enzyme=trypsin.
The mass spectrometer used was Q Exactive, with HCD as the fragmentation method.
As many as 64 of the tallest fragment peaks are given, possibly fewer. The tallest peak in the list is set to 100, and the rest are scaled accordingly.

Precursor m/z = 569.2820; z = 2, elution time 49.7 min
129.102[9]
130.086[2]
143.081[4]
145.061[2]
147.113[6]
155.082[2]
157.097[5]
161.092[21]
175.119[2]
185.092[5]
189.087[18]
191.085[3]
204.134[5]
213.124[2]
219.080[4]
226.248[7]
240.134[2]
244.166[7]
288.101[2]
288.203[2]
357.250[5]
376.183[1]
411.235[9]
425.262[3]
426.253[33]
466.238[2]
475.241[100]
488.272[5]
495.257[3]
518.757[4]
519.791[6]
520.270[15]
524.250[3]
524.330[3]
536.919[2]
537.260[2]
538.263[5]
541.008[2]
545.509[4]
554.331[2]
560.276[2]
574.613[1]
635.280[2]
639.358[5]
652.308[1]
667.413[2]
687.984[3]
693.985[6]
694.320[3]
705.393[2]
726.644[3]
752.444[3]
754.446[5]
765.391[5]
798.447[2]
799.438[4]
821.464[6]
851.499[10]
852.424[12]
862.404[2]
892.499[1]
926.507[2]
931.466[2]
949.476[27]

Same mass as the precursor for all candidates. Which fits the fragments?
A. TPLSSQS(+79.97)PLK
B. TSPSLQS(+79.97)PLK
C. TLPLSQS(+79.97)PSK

Answer: B
Totals of matched b and y ions: 5 for A, 10 for B and 2 for C.

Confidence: 99%
Identified fragments: y1-H2O = 129.102 | y1-NH3 = 130.086 | y1 = 147.113 | int. SP-CO = 157.097 | a2 = 161.092 | int. SP = 185.092 | b2 = 189.087 | y3 = 357.250 | y8-H3PO4 2+ = 426.253 | y8-H2O 2+ = 466.238 | y8 2+ = 475.241 | y9 2+ = 518.757 | y4 = 524.250 | y5-H3PO4 = 554.331 | prec-H2O 2+ = 560.276 | y5-NH3 = 635.280 | y5 = 652.308 | y6-H3PO4 = 667.413 | y7-H3PO4 = 754.446 | y6 = 765.391 | y8-H3PO4 = 851.499 | y7 = 852.424 | y8-H2O = 931.466 | y8 = 949.476